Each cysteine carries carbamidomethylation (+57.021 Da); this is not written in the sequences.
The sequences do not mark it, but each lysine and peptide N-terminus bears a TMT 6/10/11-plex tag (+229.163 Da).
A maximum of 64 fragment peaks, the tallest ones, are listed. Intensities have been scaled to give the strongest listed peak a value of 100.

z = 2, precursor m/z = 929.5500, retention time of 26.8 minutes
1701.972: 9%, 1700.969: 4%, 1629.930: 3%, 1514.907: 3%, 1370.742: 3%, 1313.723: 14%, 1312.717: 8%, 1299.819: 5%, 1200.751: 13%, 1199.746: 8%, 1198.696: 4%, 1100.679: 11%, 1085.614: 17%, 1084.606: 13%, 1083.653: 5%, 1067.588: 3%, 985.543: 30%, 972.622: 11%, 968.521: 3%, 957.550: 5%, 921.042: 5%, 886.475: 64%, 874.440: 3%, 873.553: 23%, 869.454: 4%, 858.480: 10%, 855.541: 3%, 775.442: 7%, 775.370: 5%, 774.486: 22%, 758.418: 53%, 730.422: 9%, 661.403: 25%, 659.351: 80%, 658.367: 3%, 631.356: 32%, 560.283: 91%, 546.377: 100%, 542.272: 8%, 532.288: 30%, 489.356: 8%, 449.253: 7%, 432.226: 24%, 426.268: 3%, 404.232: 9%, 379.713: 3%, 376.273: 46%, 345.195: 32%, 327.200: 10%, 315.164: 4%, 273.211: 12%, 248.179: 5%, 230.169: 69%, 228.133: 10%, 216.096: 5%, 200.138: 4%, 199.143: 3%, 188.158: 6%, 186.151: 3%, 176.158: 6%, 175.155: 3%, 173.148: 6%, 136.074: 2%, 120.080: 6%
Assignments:
199.14 int. VV
200.14 int. QV-CO
216.10 int. SQ
228.13 int. QV
230.17 tag ion
315.16 int. SQV
327.20 int. QVV
345.20 b1
376.27 y1
404.23 a2
426.27 int. VVQV
432.23 b2
489.36 y2
532.29 a3
542.27 b3-H2O
546.38 y3
560.28 b3
631.36 a4
659.35 b4
661.40 y4
730.42 a5
758.42 b5
774.49 y5
855.54 y6-H2O
858.48 a6
869.45 b6-NH3
873.55 y6
886.48 b6
921.04 parent-NH3(2+)
957.55 a7
968.52 b7-NH3
972.62 y7
985.54 b7
1067.59 b8-NH3
1083.65 y8-NH3
1084.61 b8
1085.61 b8 13C
1100.68 y8
1199.75 y9
1312.72 b10
Interpretation: DSQVVQVVLDGLK
Confidence: 0.99
Also possible: nothing close
Elemental formula: C77[13C]8H146N18[15N]2O25; Monoisotopic mass: 1857.0977 Da; Precursor error: -6.6 ppm; Intensity explained: 87%; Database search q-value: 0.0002; Precursor neutral mass: 1857.085 Da

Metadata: Digestion of the proteins employed trypsin. Fragmented by HCD.